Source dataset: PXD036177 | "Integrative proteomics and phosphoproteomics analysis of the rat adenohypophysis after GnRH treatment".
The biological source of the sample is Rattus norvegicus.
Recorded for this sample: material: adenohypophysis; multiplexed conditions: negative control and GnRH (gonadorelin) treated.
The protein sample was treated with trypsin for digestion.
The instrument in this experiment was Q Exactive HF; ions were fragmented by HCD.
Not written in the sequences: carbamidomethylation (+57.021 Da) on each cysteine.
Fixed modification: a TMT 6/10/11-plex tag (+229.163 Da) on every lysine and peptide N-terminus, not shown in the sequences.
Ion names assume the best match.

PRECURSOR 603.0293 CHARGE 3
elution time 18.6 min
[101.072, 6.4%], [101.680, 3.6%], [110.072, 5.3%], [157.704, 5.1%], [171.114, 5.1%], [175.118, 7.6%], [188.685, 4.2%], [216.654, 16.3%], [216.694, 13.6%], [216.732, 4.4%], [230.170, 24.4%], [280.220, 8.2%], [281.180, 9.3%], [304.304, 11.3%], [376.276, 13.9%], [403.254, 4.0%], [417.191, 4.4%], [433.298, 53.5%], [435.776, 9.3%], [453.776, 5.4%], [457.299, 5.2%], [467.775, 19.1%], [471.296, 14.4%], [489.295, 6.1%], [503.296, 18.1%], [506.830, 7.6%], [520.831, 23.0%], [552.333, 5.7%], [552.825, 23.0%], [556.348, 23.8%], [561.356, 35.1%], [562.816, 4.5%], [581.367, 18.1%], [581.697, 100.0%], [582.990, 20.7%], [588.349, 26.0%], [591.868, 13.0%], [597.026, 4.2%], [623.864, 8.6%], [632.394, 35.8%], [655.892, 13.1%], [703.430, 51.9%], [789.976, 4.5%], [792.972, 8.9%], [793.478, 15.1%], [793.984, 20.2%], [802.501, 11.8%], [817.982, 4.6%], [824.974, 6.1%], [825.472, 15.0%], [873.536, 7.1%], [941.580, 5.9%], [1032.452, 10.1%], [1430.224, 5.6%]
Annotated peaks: 376.28 y_1 +K; 433.30 y_2 +G; 561.36 y_3 +Q; 281.18 y_3^2; 632.39 y_4 +A; 703.43 y_5 +A; 802.50 y_6 +V; 873.54 y_7 +A; 403.25 b_3^2 +KAM[+15.9949]; 467.78 b_4^2 +E; 503.30 b_5^2 +A; 552.83 b_6^2 +V; 588.35 b_7^2 +A; 623.86 b_8^2 +A; 941.58 b_5-CH4SO; 581.70 parent-CH4SO^3; 597.03 parent-H2O^3; 101.07 imm Q; 230.17 cleaved tag
Candidates: {"KAM[+15.9949]EAVAAQGK": 0.99}
Elemental formula: C70[13C]12H142N17[15N]3O22S
Backbone bonds with an ion: 8 of 10
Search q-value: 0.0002
Precursor neutral mass: 1806.066 Da